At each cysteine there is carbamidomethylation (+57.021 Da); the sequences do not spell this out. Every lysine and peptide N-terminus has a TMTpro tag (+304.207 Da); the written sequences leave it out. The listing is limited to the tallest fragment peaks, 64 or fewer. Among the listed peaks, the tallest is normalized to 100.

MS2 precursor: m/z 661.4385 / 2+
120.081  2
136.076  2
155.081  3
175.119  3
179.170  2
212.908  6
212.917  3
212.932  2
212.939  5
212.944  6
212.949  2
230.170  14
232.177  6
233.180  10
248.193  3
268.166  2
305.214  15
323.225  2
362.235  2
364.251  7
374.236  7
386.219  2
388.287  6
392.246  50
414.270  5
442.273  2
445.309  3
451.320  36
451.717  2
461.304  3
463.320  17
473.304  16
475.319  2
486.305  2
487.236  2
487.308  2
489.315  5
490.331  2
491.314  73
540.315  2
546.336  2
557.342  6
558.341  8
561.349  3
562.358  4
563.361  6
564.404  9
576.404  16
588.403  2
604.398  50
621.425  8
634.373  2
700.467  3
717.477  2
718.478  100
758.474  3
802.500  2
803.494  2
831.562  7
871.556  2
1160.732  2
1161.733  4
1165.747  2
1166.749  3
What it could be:
1) SVLPGLK - low, 55%
2) SVIPGLK - low, 40%
Neutral mass: 1320.862 Da
Identified fragments, taking the likeliest candidate:
int PG: 155.081
int LPG: 268.166
tag ion: 305.214
a1: 364.251
b1: 392.246
y1: 451.320
a2: 463.320
b2-H2O: 473.304
b2: 491.314
y2: 564.404
a3: 576.404
b3: 604.398
y3: 621.425
y4-H2O: 700.467
y4: 718.478
b5: 758.474
y5: 831.562
b6: 871.556

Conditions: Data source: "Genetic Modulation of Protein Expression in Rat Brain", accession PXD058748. organism=Rattus norvegicus. Recorded for this sample: material: whole brain. Digestion was done with trypsin. The instrument was Orbitrap Fusion, and the fragmentation method was HCD.